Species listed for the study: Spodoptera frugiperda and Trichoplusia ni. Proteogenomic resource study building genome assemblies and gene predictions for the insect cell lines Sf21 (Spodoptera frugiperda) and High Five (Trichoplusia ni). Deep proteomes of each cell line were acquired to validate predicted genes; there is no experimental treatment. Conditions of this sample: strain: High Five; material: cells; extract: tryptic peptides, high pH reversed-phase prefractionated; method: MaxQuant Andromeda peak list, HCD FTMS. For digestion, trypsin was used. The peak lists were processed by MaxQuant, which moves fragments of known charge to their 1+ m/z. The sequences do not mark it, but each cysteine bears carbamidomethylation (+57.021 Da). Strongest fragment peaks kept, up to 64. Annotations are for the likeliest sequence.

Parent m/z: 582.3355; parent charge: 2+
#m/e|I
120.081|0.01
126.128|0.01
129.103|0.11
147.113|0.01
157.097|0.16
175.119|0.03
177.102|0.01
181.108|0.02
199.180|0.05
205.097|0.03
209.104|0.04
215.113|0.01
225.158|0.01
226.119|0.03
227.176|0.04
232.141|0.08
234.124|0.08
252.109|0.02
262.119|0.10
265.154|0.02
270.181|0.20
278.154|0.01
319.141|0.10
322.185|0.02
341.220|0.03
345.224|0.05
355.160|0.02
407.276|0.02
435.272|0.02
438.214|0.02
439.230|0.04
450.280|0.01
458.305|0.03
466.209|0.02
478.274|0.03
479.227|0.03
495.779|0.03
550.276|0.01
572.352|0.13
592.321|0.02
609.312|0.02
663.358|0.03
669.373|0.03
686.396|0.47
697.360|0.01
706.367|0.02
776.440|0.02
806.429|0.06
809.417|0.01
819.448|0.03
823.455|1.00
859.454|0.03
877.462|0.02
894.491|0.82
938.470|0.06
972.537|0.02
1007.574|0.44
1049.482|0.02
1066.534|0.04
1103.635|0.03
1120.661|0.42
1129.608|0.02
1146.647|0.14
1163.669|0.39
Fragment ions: 175.119 y(1), 232.141 y(2), 345.224 y(3), 458.305 y(4), 572.352 y(5), 686.396 y(6), 823.455 y(7), 894.491 y(8), 1007.574 y(9), 157.097 b(1), 270.181 b(2), 341.220 b(3), 478.274 b(4), 592.321 b(5), 706.367 b(6), 819.448 b(7), 215.113 y(2)-NH3, 669.373 y(6)-NH3, 806.429 y(7)-NH3, 877.462 y(8)-NH3, 495.779 y(9)-NH3 2+, 129.103 a(1), 450.280 a(4), 1163.669 precursor, 181.108 int(AH-CO), 199.180 int(LI-CO), 209.104 int(AH), 227.176 int(LI), 252.109 int(HN)
Best hit: [Carbamyl]-ILAHNNLIGR
Match confidence: high
Other contenders: -
Error: -0.6 ppm; Bonds covered: 9 of 9; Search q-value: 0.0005; Observed mass: 1162.656 Da